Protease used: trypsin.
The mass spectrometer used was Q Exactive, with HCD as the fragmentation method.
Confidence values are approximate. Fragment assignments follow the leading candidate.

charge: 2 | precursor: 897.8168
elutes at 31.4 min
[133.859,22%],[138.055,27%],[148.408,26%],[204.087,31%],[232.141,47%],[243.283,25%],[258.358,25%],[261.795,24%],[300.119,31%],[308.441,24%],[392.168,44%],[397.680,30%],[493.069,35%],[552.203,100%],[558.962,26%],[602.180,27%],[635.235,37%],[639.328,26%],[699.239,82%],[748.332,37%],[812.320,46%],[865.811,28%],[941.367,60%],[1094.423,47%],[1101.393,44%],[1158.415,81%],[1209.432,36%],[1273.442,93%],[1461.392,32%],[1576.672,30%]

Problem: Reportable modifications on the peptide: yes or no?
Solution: Yes (oxidation on M5, carbamidomethylation on C8, oxidation on M11, carbamidomethylation on C12 and carbamidomethylation on C13).

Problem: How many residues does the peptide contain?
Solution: Peptide length = 15 residues.

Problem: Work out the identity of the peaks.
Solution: 232.141 y2, 392.168 y3, 552.203 y4, 699.239 y5, 812.320 y6, 941.367 y7, 1101.393 y8, 1158.415 y9, 1273.442 y10, 635.235 y5-64, 1094.423 y9-64, 300.119 b3-18, 865.811 precursor-64^2

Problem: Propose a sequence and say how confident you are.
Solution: TSEGM[Oxidation]DGC[Carbamidomethyl]ELM[Oxidation]C[Carbamidomethyl]C[Carbamidomethyl]GR
Reliability: very strong, 99%

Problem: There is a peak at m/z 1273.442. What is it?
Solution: At m/z 1273.442: y10, corresponding to the last 10 residues (DGCELMCCGR), charge 1+.